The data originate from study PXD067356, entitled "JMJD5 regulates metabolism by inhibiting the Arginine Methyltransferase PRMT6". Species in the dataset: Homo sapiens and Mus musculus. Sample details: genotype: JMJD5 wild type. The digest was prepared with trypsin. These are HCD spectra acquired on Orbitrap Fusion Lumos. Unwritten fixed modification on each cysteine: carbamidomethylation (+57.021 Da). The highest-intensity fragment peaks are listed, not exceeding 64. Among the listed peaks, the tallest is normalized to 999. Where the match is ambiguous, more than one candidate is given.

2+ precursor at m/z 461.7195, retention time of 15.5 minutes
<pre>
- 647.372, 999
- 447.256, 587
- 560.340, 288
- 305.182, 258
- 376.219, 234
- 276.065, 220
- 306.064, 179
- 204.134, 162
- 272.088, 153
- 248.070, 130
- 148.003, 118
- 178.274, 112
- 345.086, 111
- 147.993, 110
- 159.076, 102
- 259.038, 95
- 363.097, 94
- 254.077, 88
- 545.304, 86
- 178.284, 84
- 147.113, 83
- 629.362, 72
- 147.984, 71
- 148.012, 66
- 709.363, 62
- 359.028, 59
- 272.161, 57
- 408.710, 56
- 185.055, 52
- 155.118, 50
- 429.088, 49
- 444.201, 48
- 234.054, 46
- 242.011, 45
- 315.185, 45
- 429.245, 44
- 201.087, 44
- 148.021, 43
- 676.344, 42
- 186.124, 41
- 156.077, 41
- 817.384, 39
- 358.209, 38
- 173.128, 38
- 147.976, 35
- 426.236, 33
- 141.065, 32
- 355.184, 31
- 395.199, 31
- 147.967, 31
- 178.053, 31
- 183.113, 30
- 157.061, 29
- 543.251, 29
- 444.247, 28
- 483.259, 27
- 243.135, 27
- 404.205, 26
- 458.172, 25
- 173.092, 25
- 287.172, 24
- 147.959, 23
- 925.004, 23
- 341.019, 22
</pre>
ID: DCSIAATGK [confident]
Mods: only the fixed ones
Elemental formula: C36H63N11O15S
Precursor error: +2.0 ppm
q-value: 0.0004
Residues whose order the peaks leave open: none
Assigned peaks:
<pre>
- 647.372, 999 "y7"
- 447.256, 587 "y5"
- 560.340, 288 "y6"
- 305.182, 258 "y3"
- 376.219, 234 "y4"
- 276.065, 220 "b2"
- 306.064, 179 "n/a"
- 204.134, 162 "y2"
- 272.088, 153 "n/a"
- 248.070, 130 "a2"
- 148.003, 118 "n/a"
- 178.274, 112 "n/a"
- 345.086, 111 "b3-18"
- 147.993, 110 "n/a"
- 159.076, 102 "TG internal"
- 259.038, 95 "n/a"
- 363.097, 94 "b3"
- 254.077, 88 "n/a"
- 545.304, 86 "n/a"
- 178.284, 84 "n/a"
- 147.113, 83 "y1"
- 629.362, 72 "y7-18"
- 147.984, 71 "n/a"
- 148.012, 66 "n/a"
- 709.363, 62 "n/a"
- 359.028, 59 "n/a"
- 272.161, 57 "y6-17(2+)"
- 408.710, 56 "n/a"
- 185.055, 52 "n/a"
- 155.118, 50 "n/a"
- 429.088, 49 "n/a"
- 444.201, 48 "n/a"
- 234.054, 46 "n/a"
- 242.011, 45 "n/a"
- 315.185, 45 "y7-18(2+)"
- 429.245, 44 "y5-18"
- 201.087, 44 "n/a"
- 148.021, 43 "n/a"
- 676.344, 42 "n/a"
- 186.124, 41 "y2-18"
- 156.077, 41 "n/a"
- 817.384, 39 "n/a"
- 358.209, 38 "y4-18"
- 173.128, 38 "n/a"
- 147.976, 35 "n/a"
- 426.236, 33 "n/a"
- 141.065, 32 "TG-18 internal"
- 355.184, 31 "n/a"
- 395.199, 31 "y8-18(2+)"
- 147.967, 31 "n/a"
- 178.053, 31 "n/a"
- 183.113, 30 "n/a"
- 157.061, 29 "n/a"
- 543.251, 29 "n/a"
- 444.247, 28 "n/a"
- 483.259, 27 "n/a"
- 243.135, 27 "n/a"
- 404.205, 26 "y8(2+)"
- 458.172, 25 "b4-18"
- 173.092, 25 "AT internal"
- 287.172, 24 "y3-18"
- 147.959, 23 "n/a"
- 925.004, 23 "n/a"
- 341.019, 22 "n/a"
</pre>